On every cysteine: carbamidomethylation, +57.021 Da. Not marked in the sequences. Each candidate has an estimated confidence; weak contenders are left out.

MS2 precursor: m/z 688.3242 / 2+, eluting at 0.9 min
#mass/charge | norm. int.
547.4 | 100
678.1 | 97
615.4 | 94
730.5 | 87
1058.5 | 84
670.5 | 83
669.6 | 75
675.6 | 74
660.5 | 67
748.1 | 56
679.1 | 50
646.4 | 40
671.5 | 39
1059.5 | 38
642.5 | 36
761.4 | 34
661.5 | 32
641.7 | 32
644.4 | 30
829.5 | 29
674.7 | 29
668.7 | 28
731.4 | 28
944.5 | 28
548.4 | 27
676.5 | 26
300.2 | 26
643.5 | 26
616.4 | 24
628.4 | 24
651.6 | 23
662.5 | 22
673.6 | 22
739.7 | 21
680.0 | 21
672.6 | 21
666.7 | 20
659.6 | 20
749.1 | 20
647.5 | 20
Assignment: [Acetyl]-FQNDVDPIETR 80%
Measured neutral mass: 1374.634 Da
Peak annotations:
y5+	615.4
y6+	730.5
y7+	829.5
y8+	944.5
y9+	1058.5
b4+	547.4
b5+	646.4
b6+	761.4
b2-H2O+	300.2
b5-H2O+	628.4
b4+ M+1	548.4
y5+ M+1	616.4
b5+ M+1	647.5
y6+ M+1	731.4
y9+ M+1	1059.5

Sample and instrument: Digestion enzyme: trypsin. Instrument = LTQ Orbitrap Velos. Fragment masses are of low resolution, good to about 0.5 m/z.